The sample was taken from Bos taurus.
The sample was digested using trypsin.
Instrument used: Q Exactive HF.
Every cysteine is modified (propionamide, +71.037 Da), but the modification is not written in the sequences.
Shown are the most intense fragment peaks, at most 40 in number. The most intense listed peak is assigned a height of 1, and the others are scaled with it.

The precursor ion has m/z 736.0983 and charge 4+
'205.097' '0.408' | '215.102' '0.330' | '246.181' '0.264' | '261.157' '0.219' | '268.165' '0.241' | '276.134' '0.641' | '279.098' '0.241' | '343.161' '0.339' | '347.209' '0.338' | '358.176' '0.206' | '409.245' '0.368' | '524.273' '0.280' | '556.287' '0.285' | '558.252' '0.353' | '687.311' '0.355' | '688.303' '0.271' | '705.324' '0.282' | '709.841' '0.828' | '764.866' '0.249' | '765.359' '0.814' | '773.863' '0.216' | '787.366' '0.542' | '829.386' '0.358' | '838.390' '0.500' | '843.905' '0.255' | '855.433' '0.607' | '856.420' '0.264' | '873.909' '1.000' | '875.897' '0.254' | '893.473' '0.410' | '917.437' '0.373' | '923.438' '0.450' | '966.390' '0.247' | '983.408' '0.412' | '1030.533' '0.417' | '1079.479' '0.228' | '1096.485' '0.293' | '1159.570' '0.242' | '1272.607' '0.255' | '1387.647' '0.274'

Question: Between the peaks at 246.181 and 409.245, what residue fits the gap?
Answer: The interval measures 163.064 and matches tyrosine (Y), residue mass 163.063.

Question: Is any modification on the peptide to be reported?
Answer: Modifications to report: none.

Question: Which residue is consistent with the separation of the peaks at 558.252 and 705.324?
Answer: With a residue mass of 147.068, phenylalanine (F) matches the gap of 147.072.

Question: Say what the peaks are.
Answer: 873.909 -> y16²⁺, 709.841 -> y13²⁺, 765.359 -> y14-NH3²⁺, 838.390 -> y15²⁺, 923.438 -> y17²⁺, 1030.533 -> y9, 983.408 -> b8, 893.473 -> y8, 409.245 -> y3, 829.386 -> y15-H2O²⁺, 687.311 -> b6-H2O, 558.252 -> b5, 343.161 -> b3, 215.102 -> b2, 1096.485 -> b9, 705.324 -> b6, 524.273 -> y4, 246.181 -> y2, 1272.607 -> y11-H2O, 764.866 -> y14-H2O²⁺, 966.390 -> b8-NH3, 1159.570 -> y10, 279.098 -> internal YD, 1079.479 -> b9-NH3, 773.863 -> y14²⁺

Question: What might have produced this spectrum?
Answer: DVQNTFYDIVAEQGAMEHAQAVDYVK
Conf.: 99%
Also possible: nothing close